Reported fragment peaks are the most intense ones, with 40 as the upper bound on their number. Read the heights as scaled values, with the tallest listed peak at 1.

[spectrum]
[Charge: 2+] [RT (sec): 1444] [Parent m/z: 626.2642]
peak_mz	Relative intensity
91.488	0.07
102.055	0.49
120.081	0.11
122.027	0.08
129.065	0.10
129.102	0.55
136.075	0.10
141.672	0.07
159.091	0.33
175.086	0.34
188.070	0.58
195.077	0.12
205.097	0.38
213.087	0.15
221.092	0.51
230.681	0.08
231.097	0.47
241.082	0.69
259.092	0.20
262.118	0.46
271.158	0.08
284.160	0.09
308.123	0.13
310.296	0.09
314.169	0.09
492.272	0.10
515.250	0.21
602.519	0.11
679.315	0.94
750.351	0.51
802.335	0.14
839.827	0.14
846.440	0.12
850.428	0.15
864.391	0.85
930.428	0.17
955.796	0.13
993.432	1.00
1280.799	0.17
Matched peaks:
205.097	y1
262.118	y2
679.315	y6
750.351	y7
864.391	y8
993.432	y9
259.092	b2
241.082	b2-H2O
102.055	a1
231.097	a2
159.091	Imm-W
Shortlist:
1) EEENASRSSGW	firm
Modified residues: none
Calculated monoisotopic mass: 1250.5164 Da
Error: -2.0 ppm
Source protein: GRIP and coiled-coil domain-containing protein 2 (GCC2, Q8IWJ2)
Location: 1663-1673
Protein's organism: Homo sapiens
Measured neutral mass: 1250.514 Da
Order not fixed by the main ion series: S6-S9

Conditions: The sample material stems from Homo sapiens. Survey of the MHC class I immunopeptidome of primary high-grade serous ovarian cancer tumors to find tumor-specific antigens, including those from non-exonic and aberrantly expressed sequences. Each tumor was analysed separately, with some tumors injected twice; there are no treatment or control groups. Sample conditions: material: ovarian tumor tissue; clinical group: high-grade serous ovarian carcinoma; extract: MHC class I immunoprecipitated peptides (W6/32). The samples were not digested with a protease. The instrument used was Q Exactive HF.